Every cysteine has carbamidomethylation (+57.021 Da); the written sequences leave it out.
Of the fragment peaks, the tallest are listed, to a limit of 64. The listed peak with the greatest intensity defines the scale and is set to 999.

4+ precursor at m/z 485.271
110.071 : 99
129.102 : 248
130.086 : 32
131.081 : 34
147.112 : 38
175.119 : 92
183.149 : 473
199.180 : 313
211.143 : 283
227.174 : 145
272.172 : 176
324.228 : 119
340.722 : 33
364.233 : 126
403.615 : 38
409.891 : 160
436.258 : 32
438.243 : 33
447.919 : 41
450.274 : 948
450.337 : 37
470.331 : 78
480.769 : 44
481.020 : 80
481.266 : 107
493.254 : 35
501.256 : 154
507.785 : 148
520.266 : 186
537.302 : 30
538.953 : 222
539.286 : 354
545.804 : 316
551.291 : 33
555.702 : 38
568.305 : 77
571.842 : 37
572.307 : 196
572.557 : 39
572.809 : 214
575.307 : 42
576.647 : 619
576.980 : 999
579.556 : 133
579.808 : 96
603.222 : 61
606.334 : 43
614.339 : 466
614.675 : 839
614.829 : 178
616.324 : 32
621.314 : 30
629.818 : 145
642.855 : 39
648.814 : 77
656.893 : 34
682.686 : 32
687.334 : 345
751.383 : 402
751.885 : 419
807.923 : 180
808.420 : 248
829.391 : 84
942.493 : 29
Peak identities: y1 +R = 175.119, y7++ = 450.274, y8++ +D = 507.785, y9++ +E = 572.307, y10++ +D = 629.818, y11++ +D = 687.334, y12++ +K = 751.383, y12+++ = 501.256, y13++ +I = 807.923, y13+++ = 538.953, y14+++ +I = 576.647, y15+++ +L = 614.339, b2 +PL = 211.143, b3 +I = 324.228, b6++ +IKD = 340.722, b9++ +DED = 520.266, y10-NH3++ = 621.314, a2 = 183.149, precursor-H2O++++ = 480.769, int(LI-CO) = 199.180, int(LI) = 227.174, precursor-H2O++++ isotope = 481.020, precursor-H2O++++ 2nd isotope = 481.266, y13+++ isotope = 539.286, y9++ isotope = 572.809, y14+++ isotope = 576.980, y15+++ isotope = 614.675, y12++ isotope = 751.885, y13++ isotope = 808.420
Sequences that fit:
1) PLIIKDDEDVRENIIR [0.99]
Modifications: none
Molecular formula: C84H144N24O28
Monoisotopic mass: 1937.0582 Da
Matched intensity: 77%
Cleavages seen: 10 of 15
Taxon: Homo sapiens

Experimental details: Sampled organism(s): Homo sapiens. Dissociation method: HCD.